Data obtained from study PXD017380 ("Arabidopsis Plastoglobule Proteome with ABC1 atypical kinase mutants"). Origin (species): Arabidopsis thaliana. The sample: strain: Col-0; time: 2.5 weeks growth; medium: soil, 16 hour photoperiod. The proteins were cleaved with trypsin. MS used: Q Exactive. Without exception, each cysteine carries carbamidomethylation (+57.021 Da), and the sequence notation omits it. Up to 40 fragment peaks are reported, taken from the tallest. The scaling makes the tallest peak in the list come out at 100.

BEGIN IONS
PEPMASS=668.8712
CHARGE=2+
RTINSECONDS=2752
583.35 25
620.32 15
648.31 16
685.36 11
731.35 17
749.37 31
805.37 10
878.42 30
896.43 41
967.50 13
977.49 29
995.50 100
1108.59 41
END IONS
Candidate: FYSLHTFVLPL (confidence 99%)
Elemental formula: C68H97N13O15 | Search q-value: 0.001 | Order not fixed by the main ion series: F1-H5, P10-L11
Ions assigned: a5 (620.32), b5 (648.31), b6-H2O (731.35), b6 (749.37), b7-H2O (878.42), b7 (896.43), a8 (967.50), b8-H2O (977.49), b8 (995.50), b9 (1108.59)